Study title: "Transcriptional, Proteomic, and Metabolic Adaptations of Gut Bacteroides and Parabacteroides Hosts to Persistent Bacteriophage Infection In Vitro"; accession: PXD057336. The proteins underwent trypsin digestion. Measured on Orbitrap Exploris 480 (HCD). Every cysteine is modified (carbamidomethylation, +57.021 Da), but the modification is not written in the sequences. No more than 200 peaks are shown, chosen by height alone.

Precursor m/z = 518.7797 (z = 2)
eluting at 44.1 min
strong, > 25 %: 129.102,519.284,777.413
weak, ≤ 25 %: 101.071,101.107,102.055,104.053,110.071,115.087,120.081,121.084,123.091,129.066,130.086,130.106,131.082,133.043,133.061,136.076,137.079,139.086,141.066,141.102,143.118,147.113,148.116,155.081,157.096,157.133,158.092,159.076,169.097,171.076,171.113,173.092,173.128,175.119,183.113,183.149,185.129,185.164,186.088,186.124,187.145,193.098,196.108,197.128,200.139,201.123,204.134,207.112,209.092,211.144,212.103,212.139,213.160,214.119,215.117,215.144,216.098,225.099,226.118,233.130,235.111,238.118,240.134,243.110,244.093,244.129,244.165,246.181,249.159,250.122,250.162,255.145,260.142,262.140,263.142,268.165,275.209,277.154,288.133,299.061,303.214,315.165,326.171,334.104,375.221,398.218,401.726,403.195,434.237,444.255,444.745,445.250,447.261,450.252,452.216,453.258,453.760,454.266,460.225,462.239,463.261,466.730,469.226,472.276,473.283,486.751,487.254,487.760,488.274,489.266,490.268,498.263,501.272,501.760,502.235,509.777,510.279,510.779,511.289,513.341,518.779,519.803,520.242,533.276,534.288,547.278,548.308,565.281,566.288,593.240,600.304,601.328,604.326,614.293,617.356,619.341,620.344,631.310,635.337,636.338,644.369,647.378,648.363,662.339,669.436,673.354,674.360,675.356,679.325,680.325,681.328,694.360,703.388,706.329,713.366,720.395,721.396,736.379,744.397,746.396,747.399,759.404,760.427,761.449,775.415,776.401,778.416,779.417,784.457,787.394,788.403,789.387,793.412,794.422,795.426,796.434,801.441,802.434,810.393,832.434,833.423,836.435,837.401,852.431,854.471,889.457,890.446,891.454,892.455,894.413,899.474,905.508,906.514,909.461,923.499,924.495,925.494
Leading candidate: MKGTFPIDK
Assignment confidence: 99%
Not ruled out: none found
Mods: none | Formula: C47H77N11O13S | Mass error: +2.5 ppm | Share of listed intensity explained: 56% | Bond coverage: 8 of 8 | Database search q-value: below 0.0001 | From protein: Diaminopimelate decarboxylase (lysA, A0AAQ0LU00) | Species: Bacteroides intestinalis | Precursor neutral mass: 1035.545 Da
Matched peaks: imm(K) (101.107), imm(M) (104.053), imm(F) (120.081), imm(F) iso1 (121.084), y1-H2O (129.102), y1-NH3 (130.086), y1-H2O iso1 (130.106), y1 (147.113), y1 iso1 (148.116), y2-H2O (244.129), b2 (260.142), y2 (262.140), y2 iso1 (263.142), internal-PID (326.171), y3 (375.221), internal-GTFP (403.195), internal-KGTF (434.237), y8-H2O++ (444.255), y8-NH3++ (444.745), y8-NH3++ iso1 (445.250), y8++ (453.258), y8++ iso1 (453.760), y4-H2O (454.266), y4 (472.276), y4 iso1 (473.283), prec-H2O++ (509.777), prec-H2O++ iso1 (510.279), prec-H2O++ iso2 (510.779), prec++ (518.779), b5 (565.281), b5 iso1 (566.288), y5-H2O (601.328), y5 (619.341), y5 iso1 (620.344), b6 (662.339), y6 (720.395), y6 iso1 (721.396), y7-H2O (759.404), b7 (775.415), y7 (777.413), y7 iso1 (778.416), y7 iso2 (779.417), b8 (890.446), b8 iso1 (891.454), b8 iso2 (892.455), y8 (905.508), y8 iso1 (906.514)